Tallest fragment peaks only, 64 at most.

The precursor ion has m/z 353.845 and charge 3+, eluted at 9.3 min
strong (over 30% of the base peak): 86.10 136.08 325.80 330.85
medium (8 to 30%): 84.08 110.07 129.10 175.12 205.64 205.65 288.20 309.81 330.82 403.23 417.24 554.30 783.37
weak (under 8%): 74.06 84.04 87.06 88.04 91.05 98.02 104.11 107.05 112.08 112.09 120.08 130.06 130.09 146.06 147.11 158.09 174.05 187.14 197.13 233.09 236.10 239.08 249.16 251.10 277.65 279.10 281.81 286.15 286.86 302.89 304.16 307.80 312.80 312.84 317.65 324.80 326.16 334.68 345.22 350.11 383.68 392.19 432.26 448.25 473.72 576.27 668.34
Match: LYN(deam)NHEIR
Reliability: 0.98
Chemical formula: C46H70N14O15 | Calculated mass: 1058.5145 Da | Cleavages seen: 7 of 7 | Organism: Mus musculus | Neutral mass: 1058.513 Da | Residues the ladder does not order: none
Assignments:
  84.04 imm(E-H2O)
  86.10 imm(L/I)
  87.06 imm(N)
  110.07 imm(H)
  112.09 imm(R-NH3)
  136.08 imm(Y)
  158.09 y1-NH3
  175.12 y1
  249.16 a2
  251.10 YN(deam)-CO internal
  277.65 y4^2
  279.10 YN(deam) internal
  288.20 y2
  326.16 y5-NH3^2
  334.68 y5^2
  383.68 y6-NH3^2
  417.24 y3
  473.72 y7^2
  554.30 y4
  668.34 y5
  783.37 y6

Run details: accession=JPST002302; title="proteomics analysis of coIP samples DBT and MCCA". organism=Mus musculus. Experimental condition: genotype: wild type; treatment: IgG control pull-down. Proteins were proteolysed with trypsin. The instrument in this experiment was Q Exactive; ions were fragmented by HCD.